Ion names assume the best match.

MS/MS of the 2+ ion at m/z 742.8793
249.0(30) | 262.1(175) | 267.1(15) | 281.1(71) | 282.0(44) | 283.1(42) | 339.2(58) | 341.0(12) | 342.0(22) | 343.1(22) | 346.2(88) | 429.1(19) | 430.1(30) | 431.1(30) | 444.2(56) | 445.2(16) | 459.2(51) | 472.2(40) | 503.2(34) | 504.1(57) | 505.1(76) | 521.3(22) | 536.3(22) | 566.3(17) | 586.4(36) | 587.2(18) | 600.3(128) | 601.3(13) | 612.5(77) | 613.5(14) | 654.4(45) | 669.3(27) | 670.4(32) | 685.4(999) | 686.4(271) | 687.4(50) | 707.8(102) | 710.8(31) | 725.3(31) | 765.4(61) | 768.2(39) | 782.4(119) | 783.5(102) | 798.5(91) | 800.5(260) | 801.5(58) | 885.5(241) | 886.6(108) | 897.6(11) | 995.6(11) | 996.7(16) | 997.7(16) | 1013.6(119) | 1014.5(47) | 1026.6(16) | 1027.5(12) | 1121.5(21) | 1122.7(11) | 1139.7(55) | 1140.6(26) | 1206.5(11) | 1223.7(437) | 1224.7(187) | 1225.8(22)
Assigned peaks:
346.2,y_3
459.2,y_4
685.4,y_6
343.1,y_6^2
798.5,y_7
885.5,y_8
1013.6,y_9
1223.7,y_11
612.5,y_11^2
262.1,b_2
472.2,b_4
600.3,b_5
687.4,b_6
800.5,b_7
1026.6,b_9
1139.7,b_10
669.3,b_6-H2O
670.4,b_6-NH3
782.4,b_7-H2O
1121.5,b_10-H2O
444.2,a_4
601.3,b_5+i
686.4,y_6+i
801.5,b_7+i
886.6,y_8+i
1014.5,y_9+i
1027.5,b_9+i
1140.6,b_10+i
1224.7,y_11+i
Hits:
1. NM[+15.9949]PLQSIPEIGNR (almost certain)
Modifications: oxidation on M2
Mass error: -0.9 ppm
Share of listed intensity explained: 76%
Bond coverage: 7 of 12
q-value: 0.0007
Protein: SWI/SNF chromatin-remodeling complex subunit SWI1 (SWI1, P09547)
Location: 424-436
Species: Saccharomyces cerevisiae

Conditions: Organism(s): Saccharomyces cerevisiae. Recorded for this sample: material: Snf2-GFP affinity purification; extract: GFP nanobody pull-down, in-gel trypsin digest. Digested with trypsin. The spectra were recorded on Orbitrap Fusion. The fragment scans are low resolution (about ±0.5 m/z).